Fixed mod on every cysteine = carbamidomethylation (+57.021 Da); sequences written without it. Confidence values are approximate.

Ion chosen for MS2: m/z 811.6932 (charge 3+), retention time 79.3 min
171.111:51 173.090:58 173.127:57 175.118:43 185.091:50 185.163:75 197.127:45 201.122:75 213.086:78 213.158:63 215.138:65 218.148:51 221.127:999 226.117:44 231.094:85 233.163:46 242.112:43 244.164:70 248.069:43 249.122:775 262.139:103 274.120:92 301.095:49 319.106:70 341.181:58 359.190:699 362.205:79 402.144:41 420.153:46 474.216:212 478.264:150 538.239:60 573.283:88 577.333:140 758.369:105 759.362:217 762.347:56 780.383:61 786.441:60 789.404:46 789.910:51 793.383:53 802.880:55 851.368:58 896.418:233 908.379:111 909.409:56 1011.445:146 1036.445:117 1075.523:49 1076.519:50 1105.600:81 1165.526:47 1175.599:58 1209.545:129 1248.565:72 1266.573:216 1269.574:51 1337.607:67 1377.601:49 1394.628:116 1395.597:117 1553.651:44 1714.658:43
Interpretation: TFICSATEEGAGPTN[Deamidated]HWVDPDK
Certainty: 99%
Alternative assignments: -
Modifications: deamidation on N15
Monoisotopic mass: 2432.0591 Da
Precursor error: -0.5 ppm
Matched intensity: 68%
Bond coverage: 14 of 21
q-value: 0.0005
Assignments:
173.09,internal AT
185.09,internal DP-CO
213.09,internal DP
221.13,a2
226.12,internal AGP
231.09,internal TE
248.07,internal CS
249.12,b2
262.14,y2
274.12,internal IC
301.10,internal CSA-H2O
319.11,internal CSA
341.18,y3-H2O
359.19,y3
362.21,b3
420.15,internal CSAT
474.22,y4
538.24,internal N[Deamidated]HWV
573.28,y5
759.36,y6
762.35,y14(2+)
896.42,y7
1011.45,y8
1209.55,y10
1248.57,y11-H2O
1266.57,y11
1337.61,y12
1377.60,y13-NH3
1394.63,y13

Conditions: Sample conditions: organism: Homo sapiens; material: dental calculus (archaeological). Protein cleavage by trypsin. Recorded with HCD fragmentation (instrument: Q Exactive Plus).